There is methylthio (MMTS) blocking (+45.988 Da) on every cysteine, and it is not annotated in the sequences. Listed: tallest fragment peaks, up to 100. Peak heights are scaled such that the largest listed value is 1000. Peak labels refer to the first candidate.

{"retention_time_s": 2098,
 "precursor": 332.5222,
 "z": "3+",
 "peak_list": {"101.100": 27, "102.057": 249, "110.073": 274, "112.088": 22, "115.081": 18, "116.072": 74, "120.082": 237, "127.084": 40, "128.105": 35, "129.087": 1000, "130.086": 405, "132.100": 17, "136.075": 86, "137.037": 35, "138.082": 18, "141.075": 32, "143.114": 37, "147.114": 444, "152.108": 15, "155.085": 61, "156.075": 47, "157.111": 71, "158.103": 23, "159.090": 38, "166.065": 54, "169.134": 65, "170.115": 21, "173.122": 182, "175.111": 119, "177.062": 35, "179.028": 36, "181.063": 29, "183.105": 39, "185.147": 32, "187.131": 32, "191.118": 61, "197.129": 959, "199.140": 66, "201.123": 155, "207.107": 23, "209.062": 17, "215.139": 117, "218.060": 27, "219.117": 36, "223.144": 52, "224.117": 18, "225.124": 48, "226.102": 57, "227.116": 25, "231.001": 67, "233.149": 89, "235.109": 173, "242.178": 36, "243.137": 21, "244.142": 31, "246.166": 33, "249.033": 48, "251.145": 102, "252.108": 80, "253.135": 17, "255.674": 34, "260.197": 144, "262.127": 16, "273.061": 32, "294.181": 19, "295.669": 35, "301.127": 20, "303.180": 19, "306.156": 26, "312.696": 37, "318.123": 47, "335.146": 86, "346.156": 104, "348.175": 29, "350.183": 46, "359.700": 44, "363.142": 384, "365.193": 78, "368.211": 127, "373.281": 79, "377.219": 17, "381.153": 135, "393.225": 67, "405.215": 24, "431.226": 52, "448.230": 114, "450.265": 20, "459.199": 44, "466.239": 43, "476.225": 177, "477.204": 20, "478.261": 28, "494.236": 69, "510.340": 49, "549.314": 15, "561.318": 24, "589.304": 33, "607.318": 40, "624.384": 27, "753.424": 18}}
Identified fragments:
y1 +K 147.11
y2 +L 260.20
y3 +L 373.28
y4 +H 510.34
y4^2 255.67
y5 +N 624.38
y5^2 312.70
y6 +E 753.42
y6^2 377.22
b2 +EI 243.14
y1-17 130.09
y6-18^2 368.21
b2-18 225.12
a2 215.14
internal-ENH-18 363.14
internal-NHL 365.19
internal-ENH 381.15
internal-IENH 494.24
immonium H 110.07
Potential peptides: {"EIENHLLK": "very high"}
Modifications: none
Elemental formula: C44H74N12O14
Calculated monoisotopic mass: 994.5447 Da
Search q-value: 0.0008
Residues the ladder does not order: E1-I2

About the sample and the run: The sample originates from Solanum tuberosum. The sample: material: tuber tissue. Protease: trypsin. MS used: Q Exactive.